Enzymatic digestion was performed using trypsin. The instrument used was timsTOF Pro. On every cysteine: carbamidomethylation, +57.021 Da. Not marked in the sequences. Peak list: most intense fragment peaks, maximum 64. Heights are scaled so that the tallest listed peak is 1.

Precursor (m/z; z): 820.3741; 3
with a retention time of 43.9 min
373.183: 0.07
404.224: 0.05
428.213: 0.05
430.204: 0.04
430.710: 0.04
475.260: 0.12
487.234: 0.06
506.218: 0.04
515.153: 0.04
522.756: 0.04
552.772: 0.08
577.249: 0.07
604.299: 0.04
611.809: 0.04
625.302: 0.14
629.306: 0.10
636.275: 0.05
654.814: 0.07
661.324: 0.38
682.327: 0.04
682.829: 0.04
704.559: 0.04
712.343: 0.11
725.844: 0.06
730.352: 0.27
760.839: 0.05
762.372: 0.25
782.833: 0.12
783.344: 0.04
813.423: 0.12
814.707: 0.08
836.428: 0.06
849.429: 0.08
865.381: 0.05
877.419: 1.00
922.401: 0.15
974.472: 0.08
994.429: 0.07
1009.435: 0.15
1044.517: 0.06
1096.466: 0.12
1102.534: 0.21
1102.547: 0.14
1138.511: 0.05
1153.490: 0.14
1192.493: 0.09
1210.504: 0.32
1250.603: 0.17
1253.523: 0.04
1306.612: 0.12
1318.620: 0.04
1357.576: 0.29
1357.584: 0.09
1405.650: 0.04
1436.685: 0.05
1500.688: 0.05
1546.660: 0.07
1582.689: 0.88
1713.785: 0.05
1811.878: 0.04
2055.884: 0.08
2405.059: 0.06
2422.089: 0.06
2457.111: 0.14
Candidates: {"M[Oxidation]RPVETFPQFGGSSCTGEATQR": "99%"}
Monoisotopic mass: 2458.1005 Da
Mass error: -0.0 ppm
Ion assignments:
373.183: 0.07 (?)
404.224: 0.05 (y3)
428.213: 0.05 (?)
430.204: 0.04 (b7-H2O++)
430.710: 0.04 (?)
475.260: 0.12 (y4)
487.234: 0.06 (?)
506.218: 0.04 (?)
515.153: 0.04 (?)
522.756: 0.04 (?)
552.772: 0.08 (?)
577.249: 0.07 (y11++)
604.299: 0.04 (y5)
611.809: 0.04 (?)
625.302: 0.14 (b10++)
629.306: 0.10 (b5)
636.275: 0.05 (?)
654.814: 0.07 (?)
661.324: 0.38 (y6)
682.327: 0.04 (b12++)
682.829: 0.04 (b12++ 13C)
704.559: 0.04 (?)
712.343: 0.11 (b6-H2O)
725.844: 0.06 (b13++)
730.352: 0.27 (b6)
760.839: 0.05 (b14-NH3++)
762.372: 0.25 (y7)
782.833: 0.12 (y15-H2O++)
783.344: 0.04 (?)
813.423: 0.12 (b7-CH4SO)
814.707: 0.08 (?)
836.428: 0.06 (?)
849.429: 0.08 (a7)
865.381: 0.05 (y16++)
877.419: 1.00 (b7)
922.401: 0.15 (y8)
974.472: 0.08 (b8)
994.429: 0.07 (?)
1009.435: 0.15 (y9)
1044.517: 0.06 (?)
1096.466: 0.12 (y10)
1102.534: 0.21 (b9)
1102.547: 0.14 (?)
1138.511: 0.05 (?)
1153.490: 0.14 (y11)
1192.493: 0.09 (y12-H2O)
1210.504: 0.32 (y12)
1250.603: 0.17 (?)
1253.523: 0.04 (?)
1306.612: 0.12 (b11)
1318.620: 0.04 (?)
1357.576: 0.29 (?)
1357.584: 0.09 (y13)
1405.650: 0.04 (?)
1436.685: 0.05 (?)
1500.688: 0.05 (?)
1546.660: 0.07 (?)
1582.689: 0.88 (y15)
1713.785: 0.05 (?)
1811.878: 0.04 (?)
2055.884: 0.08 (b19)
2405.059: 0.06 (?)
2422.089: 0.06 (?)
2457.111: 0.14 (?)